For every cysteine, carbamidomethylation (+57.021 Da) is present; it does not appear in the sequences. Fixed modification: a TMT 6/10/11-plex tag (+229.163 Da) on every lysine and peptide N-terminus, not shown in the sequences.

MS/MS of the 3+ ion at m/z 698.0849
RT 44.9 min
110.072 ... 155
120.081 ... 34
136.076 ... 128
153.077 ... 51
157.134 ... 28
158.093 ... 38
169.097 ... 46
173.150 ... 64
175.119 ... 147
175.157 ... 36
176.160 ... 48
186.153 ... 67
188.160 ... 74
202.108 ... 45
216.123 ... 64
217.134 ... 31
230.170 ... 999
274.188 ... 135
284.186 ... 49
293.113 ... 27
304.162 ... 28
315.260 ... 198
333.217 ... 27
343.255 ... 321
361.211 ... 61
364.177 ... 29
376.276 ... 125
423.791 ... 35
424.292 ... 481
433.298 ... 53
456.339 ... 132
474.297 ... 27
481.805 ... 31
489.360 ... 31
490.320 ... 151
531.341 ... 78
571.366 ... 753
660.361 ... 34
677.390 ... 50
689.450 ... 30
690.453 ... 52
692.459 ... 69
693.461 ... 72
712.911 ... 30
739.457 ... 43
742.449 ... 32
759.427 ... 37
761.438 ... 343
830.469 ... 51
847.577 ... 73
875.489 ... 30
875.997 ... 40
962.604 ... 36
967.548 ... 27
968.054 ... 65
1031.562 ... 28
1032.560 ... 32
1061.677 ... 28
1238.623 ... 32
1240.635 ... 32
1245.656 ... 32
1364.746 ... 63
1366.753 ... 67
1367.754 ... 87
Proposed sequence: ILDPAYQ(+0.98)VDKGGK
Confidence: strong
Other possibilities: none
PTMs: deamidation on Q7
Chemical formula: C87[13C]12H161N18[15N]3O27
Theoretical neutral mass: 2091.2184 Da
Precursor mass error: +6.9 ppm
Explained intensity: 68%
Neutral mass: 2091.233 Da
Fragment annotation: 376.276 = y1; 433.298 = y2; 490.320 = y3; 847.577 = y4; 424.292 = y4^2; 962.604 = y5; 481.805 = y5^2; 1061.677 = y6; 531.341 = y6^2; 677.390 = y8^2; 712.911 = y9^2; 761.438 = y10^2; 875.489 = y12^2; 343.255 = b1; 456.339 = b2; 571.366 = b3; 739.457 = b5; 1031.562 = b7; 1245.656 = b9; 830.469 = b11^2; 315.260 = a1; 169.097 = internal PA; 293.113 = internal YQ(+0.98); 136.076 = immonium Y; 230.170 = tag ion; 875.997 = y12^2 iso1; 1032.560 = b7 iso1

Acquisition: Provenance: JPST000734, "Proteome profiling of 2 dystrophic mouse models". The biological source of the sample is Mus musculus. Experimental condition: strain: C57BL/6 background; material: tibialis anterior muscle; health: mixed: healthy and Duchenne muscular dystrophy models; time: 16 weeks of age; multiplexed genotypes: wild type, mdx, mdx52 (3 mice each); fraction: IEF fraction 55. The peptides come from proteins digested with trypsin. The instrument was Q Exactive, and the fragmentation method was HCD.